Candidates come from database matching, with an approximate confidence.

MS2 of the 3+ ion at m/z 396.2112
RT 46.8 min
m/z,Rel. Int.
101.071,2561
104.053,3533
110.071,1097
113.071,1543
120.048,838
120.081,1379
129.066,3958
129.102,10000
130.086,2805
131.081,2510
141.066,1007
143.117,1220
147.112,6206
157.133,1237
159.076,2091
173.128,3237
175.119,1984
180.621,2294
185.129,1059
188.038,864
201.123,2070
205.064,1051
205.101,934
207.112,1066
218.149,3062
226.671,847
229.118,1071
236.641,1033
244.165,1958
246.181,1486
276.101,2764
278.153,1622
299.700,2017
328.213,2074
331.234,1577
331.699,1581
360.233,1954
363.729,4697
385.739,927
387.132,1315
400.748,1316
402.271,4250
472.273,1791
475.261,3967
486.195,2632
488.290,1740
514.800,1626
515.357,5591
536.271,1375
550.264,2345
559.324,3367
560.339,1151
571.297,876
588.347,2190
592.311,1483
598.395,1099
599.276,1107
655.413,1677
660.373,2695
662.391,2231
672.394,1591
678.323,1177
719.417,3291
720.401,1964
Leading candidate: C[+39.9949]KDVILDGKR
ID confidence: low
Could also be: AGLMPADEAIAK, very low
The fragments do not clearly separate these candidates.
Fragment assignments (first sequence):
ion	m/z
y4+	475.26
b4+	486.20
y3++	180.62
y5+	588.35
y1+	175.12
y3+	360.23
y7++	400.75
b3+	387.13
b5+	599.28

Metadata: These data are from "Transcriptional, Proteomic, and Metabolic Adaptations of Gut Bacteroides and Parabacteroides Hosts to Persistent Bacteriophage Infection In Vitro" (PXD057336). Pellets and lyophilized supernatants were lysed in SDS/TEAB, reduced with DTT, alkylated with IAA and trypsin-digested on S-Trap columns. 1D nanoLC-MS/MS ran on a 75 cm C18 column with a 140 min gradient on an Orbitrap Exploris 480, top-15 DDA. Protein cleavage by trypsin. How were the spectra acquired? On Orbitrap Exploris 480, using HCD.